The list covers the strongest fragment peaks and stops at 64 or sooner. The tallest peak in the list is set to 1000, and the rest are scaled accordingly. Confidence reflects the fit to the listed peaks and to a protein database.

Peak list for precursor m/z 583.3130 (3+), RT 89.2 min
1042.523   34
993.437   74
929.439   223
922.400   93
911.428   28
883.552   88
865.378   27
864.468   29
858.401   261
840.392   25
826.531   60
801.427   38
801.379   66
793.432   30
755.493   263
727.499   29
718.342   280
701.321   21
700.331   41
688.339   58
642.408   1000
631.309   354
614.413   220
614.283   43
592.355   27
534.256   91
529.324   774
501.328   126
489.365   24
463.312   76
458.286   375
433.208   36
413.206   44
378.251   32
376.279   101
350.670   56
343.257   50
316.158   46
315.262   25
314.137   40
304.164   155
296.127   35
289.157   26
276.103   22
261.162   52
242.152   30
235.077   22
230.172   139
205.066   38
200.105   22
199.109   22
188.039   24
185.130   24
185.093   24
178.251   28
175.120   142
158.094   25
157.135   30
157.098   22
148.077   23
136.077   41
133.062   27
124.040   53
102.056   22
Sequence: [TMT6plex]-IDAIIAGM[Oxidation]SPTEER
How sure: almost certain, 99%
Chemical formula: C71[13C]4H127N18[15N]O26S; Explained intensity: 86%; Backbone bonds with an ion: 13 of 13; Organism: Desulfitobacterium hafniense; Order not shown by the fragments: none
Peak labels: y1 at 175.12, y2 at 304.16, y3 at 433.21, y4 at 534.26, y5 at 631.31, y5^2+ at 316.16, y6 at 718.34, y7 at 865.38, y8 at 922.40, y9 at 993.44, b1 at 343.26, b2 at 458.29, b3 at 529.32, b4 at 642.41, b5 at 755.49, b6 at 826.53, b7 at 883.55, y1-NH3 at 158.09, y5-NH3 at 614.28, y6-H2O at 700.33, y6-NH3 at 701.32, y6-H2O^2+ at 350.67, y7-CH4SO at 801.38, y8-CH4SO at 858.40, y9-CH4SO at 929.44, y10-CH4SO at 1042.52, a1 at 315.26, a3 at 501.33, a4 at 614.41, a5 at 727.50, SP-CO internal at 157.10, AI-CO internal at 157.14, SP internal at 185.09, AI internal at 185.13, PT internal at 199.11, GM[Oxidation] internal at 205.07, M[Oxidation]S internal at 235.08, IAG internal at 242.15, AGM[Oxidation] internal at 276.10, immonium E at 102.06, cleaved tag at 230.17

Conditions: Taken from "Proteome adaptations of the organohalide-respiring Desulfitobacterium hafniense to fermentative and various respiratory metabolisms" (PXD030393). The material is from Desulfitobacterium hafniense DCB-2. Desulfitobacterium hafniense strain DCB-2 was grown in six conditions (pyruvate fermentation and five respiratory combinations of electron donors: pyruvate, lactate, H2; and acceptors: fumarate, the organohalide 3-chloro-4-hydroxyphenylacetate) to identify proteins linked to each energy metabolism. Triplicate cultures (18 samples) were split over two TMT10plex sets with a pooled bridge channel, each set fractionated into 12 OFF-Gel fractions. Sample details: strain: DCB-2; material: cells; extract: OFF-Gel peptide fraction; fraction: 01. The protein sample was treated with trypsin for digestion. MS2 spectra: HCD, acquired on Orbitrap Fusion Lumos.